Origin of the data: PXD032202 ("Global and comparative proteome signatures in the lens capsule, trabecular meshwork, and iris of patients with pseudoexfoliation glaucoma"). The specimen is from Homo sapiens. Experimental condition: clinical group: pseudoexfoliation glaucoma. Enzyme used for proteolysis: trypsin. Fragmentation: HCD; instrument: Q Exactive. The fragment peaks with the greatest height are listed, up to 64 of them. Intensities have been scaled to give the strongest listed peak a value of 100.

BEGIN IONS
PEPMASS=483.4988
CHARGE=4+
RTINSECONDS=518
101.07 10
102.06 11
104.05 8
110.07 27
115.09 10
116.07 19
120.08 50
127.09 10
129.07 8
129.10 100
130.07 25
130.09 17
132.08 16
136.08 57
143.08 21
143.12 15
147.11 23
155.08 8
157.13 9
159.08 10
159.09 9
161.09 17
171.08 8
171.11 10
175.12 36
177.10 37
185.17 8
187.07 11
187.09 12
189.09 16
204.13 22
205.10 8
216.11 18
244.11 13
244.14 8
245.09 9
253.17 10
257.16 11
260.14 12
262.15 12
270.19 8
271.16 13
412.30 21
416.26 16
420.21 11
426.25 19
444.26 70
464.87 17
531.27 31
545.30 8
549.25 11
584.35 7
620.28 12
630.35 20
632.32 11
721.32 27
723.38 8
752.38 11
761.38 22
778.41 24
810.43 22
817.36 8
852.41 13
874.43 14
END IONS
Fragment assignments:
- 147.11: y1 +K
- 204.13: y2 +G
- 420.21: y4 +SE
- 630.35: y6 +PL
- 874.43: y8 +PM[+15.9949]
- 244.14: b2 +SR
- 444.26: b4 +LS
- 271.16: b5^2 +P
- 129.10: y1-H2O
- 130.09: y1-NH3
- 810.43: y8-CH4SO
- 426.25: b4-H2O
- 262.15: b5-H2O^2
- 416.26: a4
- 102.06: imm(E)
- 104.05: imm(M)
Sequence: SRLSPAGEMKPM[+15.9949]PLSEGK (confidence 0.80); or SRLSPAGEM[+15.9949]KPMPLSEGK (confidence 0.10)
Positional isomers that this scan does not fully resolve.
Protein match: Bcl-2-like protein 13 (BCL2L13, Q9BXK5)
Position in protein: 441-458
Organism: Homo sapiens
Precursor neutral mass: 1929.966 Da